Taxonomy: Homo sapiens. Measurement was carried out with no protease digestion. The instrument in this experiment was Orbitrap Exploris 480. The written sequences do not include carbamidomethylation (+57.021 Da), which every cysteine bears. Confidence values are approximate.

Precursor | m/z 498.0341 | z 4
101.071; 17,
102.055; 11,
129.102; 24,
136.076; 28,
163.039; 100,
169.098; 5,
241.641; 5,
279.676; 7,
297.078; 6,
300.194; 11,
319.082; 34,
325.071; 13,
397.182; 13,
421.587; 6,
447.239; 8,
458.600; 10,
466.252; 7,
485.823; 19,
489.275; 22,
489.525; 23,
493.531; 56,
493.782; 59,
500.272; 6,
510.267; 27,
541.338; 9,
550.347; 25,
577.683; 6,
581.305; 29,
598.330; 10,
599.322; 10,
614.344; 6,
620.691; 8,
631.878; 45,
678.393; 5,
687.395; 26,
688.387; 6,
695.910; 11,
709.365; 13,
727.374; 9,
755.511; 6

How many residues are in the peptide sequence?
Its length is 17 residues.

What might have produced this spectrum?
EERLAQYESKKAKKPAL
ID confidence: 0.99

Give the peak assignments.
101.071 immonium Q | 102.055 a1 | 136.076 immonium Y | 169.098 internal-PA | 300.194 y3 | 397.182 b3-H2O | 421.587 y11^3+ | 485.823 y9^2+ | 493.531 precursor-H2O^4+ | 493.782 precursor-NH3^4+ | 510.267 b4-H2O | 541.338 y10-H2O^2+ | 550.347 y10^2+ | 577.683 y15^3+ | 581.305 b5-H2O | 599.322 b5 | 620.691 y16^3+ | 631.878 y11^2+ | 687.395 y12-NH3^2+ | 695.910 y12^2+ | 709.365 b6-H2O | 727.374 b6 | 755.511 y7

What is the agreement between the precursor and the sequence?
Calculated m/z 498.0336 implies an error of +0.9 ppm.

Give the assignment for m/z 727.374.
What appears at m/z 727.374 is b6, namely the first 6 residues (EERLAQ), charge 1+.

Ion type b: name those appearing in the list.
b5 and b6.